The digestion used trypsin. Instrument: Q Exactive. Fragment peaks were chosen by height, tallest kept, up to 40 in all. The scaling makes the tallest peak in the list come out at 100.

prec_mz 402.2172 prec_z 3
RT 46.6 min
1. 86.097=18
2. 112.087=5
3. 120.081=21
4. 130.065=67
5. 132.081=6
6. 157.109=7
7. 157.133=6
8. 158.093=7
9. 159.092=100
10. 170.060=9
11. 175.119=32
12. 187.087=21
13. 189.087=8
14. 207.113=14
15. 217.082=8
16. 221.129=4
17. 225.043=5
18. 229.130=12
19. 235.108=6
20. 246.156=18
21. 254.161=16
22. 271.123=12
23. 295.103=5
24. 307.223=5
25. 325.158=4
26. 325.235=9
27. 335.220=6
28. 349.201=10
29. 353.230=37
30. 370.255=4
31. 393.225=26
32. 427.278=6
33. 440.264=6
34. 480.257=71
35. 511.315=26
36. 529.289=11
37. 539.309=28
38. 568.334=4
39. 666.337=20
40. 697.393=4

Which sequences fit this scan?
RPVWWSFAR
Match confidence: high, 99%

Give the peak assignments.
* 175.119 = y1
* 246.156 = y2
* 393.225 = y3
* 480.257 = y4
* 666.337 = y5
* 254.161 = b2
* 353.230 = b3
* 539.309 = b4
* 157.109 = y1-18
* 158.093 = y1-17
* 229.130 = y2-17
* 325.158 = y5-17(2+)
* 335.220 = b3-18
* 325.235 = a3
* 511.315 = a4
* 207.113 = SF-28 internal
* 235.108 = SF internal
* 112.087 = imm R-17
* 120.081 = imm F
* 159.092 = imm W

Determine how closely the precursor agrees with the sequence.
The theoretical value, m/z 402.2173, yields a relative error of -0.3 ppm.

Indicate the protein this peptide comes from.
Dehydrogenase (FRAAL0440, Q0RTI3), residues 502 to 510.